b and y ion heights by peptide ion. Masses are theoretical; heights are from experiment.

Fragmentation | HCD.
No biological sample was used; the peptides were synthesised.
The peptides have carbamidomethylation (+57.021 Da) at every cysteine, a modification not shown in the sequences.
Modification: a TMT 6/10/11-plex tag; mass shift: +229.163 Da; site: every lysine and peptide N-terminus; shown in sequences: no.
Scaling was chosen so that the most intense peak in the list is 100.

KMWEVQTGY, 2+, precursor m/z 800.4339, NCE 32
182.081 | 9% = y1
239.103 | 9% = y2
340.150 | 6% = y3
468.209 | 3% = y4
517.299 | 73% = b4^2
566.833 | 48% = b5^2
587.428 | 9% = b1
630.862 | 100% = b6^2
681.386 | 37% = b7^2
709.897 | 20% = b8^2
718.469 | 5% = b2
904.548 | 4% = b3
1033.590 | 18% = b4
1132.659 | 13% = b5
1260.718 | 7% = b6

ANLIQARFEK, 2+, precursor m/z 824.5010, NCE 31
301.207 | 33% = b1
376.276 | 100% = y1
415.250 | 37% = b2
498.811 | 18% = b7^2
528.334 | 36% = b3
636.867 | 47% = b9^2
641.418 | 33% = b4
652.387 | 27% = y3
769.477 | 13% = b5
808.488 | 14% = y4
996.615 | 13% = b7
1007.584 | 39% = y6
1120.668 | 33% = y7
1233.752 | 12% = y8
1272.726 | 50% = b9
1347.795 | 35% = y9

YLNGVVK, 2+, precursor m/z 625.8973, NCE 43
376.276 | 84% = y1
393.234 | 100% = b1
475.344 | 51% = y2
506.318 | 33% = b2
574.413 | 9% = y3
620.361 | 26% = b3
631.434 | 25% = y4
677.382 | 37% = b4
745.477 | 22% = y5
776.450 | 27% = b5
858.561 | 16% = y6
875.519 | 11% = b6

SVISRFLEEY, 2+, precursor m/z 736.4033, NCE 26
182.081 | 9% = y1
311.124 | 4% = y2
317.202 | 13% = b1
386.748 | 9% = b5^2
416.271 | 12% = b2
516.824 | 10% = b7^2
529.355 | 15% = b3
581.345 | 55% = b8^2
616.387 | 4% = b4
645.866 | 100% = b9^2
772.488 | 7% = b5
943.452 | 9% = y7
1032.640 | 4% = b7
1056.536 | 10% = y8
1155.604 | 15% = y9

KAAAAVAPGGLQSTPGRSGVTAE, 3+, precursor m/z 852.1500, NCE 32
148.060 | 2% = y1
219.098 | 3% = y2
320.145 | 2% = y3
365.255 | 3% = b3^2
400.773 | 8% = b4^2
436.292 | 30% = b5^2
437.225 | 2% = y9^2
485.826 | 55% = b6^2
521.345 | 100% = b7^2
569.871 | 2% = b8^2
587.428 | 2% = b1
598.382 | 4% = b9^2
626.893 | 12% = b10^2
683.435 | 11% = b11^2
729.502 | 2% = b3
747.464 | 8% = b12^2
757.384 | 32% = y16^2
776.390 | 1% = y8
790.980 | 4% = b13^2
792.902 | 7% = y17^2
800.539 | 3% = b4
841.504 | 2% = b14^2
871.577 | 8% = b5
873.442 | 23% = y9
970.645 | 15% = b6
974.490 | 6% = y10
1041.682 | 32% = b7
1061.522 | 14% = y11
1118.152 | 3% = b20^2
1168.676 | 1% = b21^2
1189.581 | 8% = y12
1302.665 | 1% = y13
1359.686 | 2% = y14
1365.862 | 2% = b11
1416.708 | 3% = y15
1513.760 | 14% = y16
1584.798 | 2% = y17

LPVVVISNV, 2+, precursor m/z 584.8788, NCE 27
232.129 | 18% = y2
319.161 | 21% = y3
343.254 | 6% = b1
432.245 | 7% = y4
539.375 | 10% = b3
638.444 | 55% = b4
737.512 | 100% = b5
850.596 | 33% = b6
937.628 | 21% = b7

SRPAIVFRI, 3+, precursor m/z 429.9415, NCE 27
237.155 | 100% = b2^2
427.276 | 50% = b6^2
435.271 | 25% = y3
500.811 | 50% = b7^2
534.340 | 75% = y4
570.356 | 50% = b3
647.424 | 25% = y5
815.514 | 25% = y7

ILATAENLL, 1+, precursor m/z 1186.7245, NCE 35
132.102 | 2% = y1
343.254 | 100% = b1
456.338 | 92% = b2
527.375 | 89% = b3
628.423 | 63% = b4
699.460 | 31% = b5
828.503 | 35% = b6
942.546 | 29% = b7
1055.630 | 6% = b8

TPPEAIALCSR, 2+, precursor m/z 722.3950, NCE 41
175.119 | 39% = y1
262.151 | 17% = y2
331.218 | 87% = b1
422.182 | 15% = y3
428.271 | 2% = b2
508.763 | 7% = y9^2
535.266 | 18% = y4
557.290 | 12% = y10^2
606.303 | 41% = y5
654.366 | 24% = b4
719.387 | 21% = y6
725.403 | 53% = b5
790.424 | 69% = y7
838.487 | 13% = b6
909.524 | 13% = b7
919.467 | 31% = y8
1016.519 | 63% = y9
1113.572 | 100% = y10

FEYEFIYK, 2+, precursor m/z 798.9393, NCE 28
376.276 | 62% = y1
377.239 | 41% = b1
506.281 | 65% = b2
539.339 | 84% = y2
652.423 | 59% = y3
669.345 | 38% = b3
928.534 | 56% = y5
945.456 | 87% = b5
1058.540 | 100% = b6
1091.597 | 81% = y6
1220.640 | 62% = y7
1221.603 | 70% = b7

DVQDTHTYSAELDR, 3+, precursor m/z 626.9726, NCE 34
175.119 | 50% = y1
290.146 | 3% = y2
345.197 | 13% = b1
403.230 | 13% = y3
444.266 | 16% = b2
463.232 | 32% = b6^2
513.756 | 29% = b7^2
532.273 | 6% = y4
546.259 | 11% = y9^2
572.324 | 14% = b3
595.288 | 4% = b8^2
596.783 | 12% = y10^2
603.310 | 14% = y5
638.804 | 4% = b9^2
674.323 | 2% = b10^2
687.351 | 100% = b4
690.342 | 41% = y6
738.844 | 4% = b11^2
788.399 | 44% = b5
852.899 | 3% = b13^2
853.405 | 50% = y7
925.458 | 2% = b6
954.453 | 47% = y8
1091.512 | 3% = y9

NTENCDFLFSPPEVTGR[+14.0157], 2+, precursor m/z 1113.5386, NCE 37
189.135 | 44% = y1
246.156 | 11% = y2
344.213 | 69% = b1
347.204 | 13% = y3
445.261 | 33% = b2
446.272 | 41% = y4
574.303 | 51% = b3
575.315 | 19% = y5
672.367 | 19% = y6
688.346 | 29% = b4
769.420 | 100% = y7
848.377 | 13% = b5
856.452 | 38% = y8
891.412 | 6% = y15^2
963.404 | 100% = b6
1003.521 | 35% = y9
1110.472 | 48% = b7
1116.605 | 18% = y10
1223.556 | 36% = b8
1263.673 | 48% = y11
1370.625 | 24% = b9
1378.700 | 7% = y12
1457.657 | 17% = b10
1538.731 | 6% = y13
1652.774 | 8% = y14

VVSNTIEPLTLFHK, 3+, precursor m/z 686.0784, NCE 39
257.171 | 44% = y2^2
329.239 | 19% = b1
330.705 | 17% = y3^2
376.276 | 81% = y1
387.247 | 5% = y4^2
428.307 | 24% = b2
437.771 | 12% = y5^2
513.335 | 94% = y2
515.339 | 17% = b3
542.839 | 19% = y7^2
607.361 | 2% = y8^2
629.382 | 39% = b4
660.403 | 67% = y3
730.430 | 100% = b5
773.487 | 27% = y4
843.514 | 35% = b6
874.535 | 27% = y5
972.556 | 89% = b7
987.619 | 7% = y6
1069.609 | 2% = b8
1084.672 | 26% = y7
1182.693 | 2% = b9
1213.714 | 5% = y8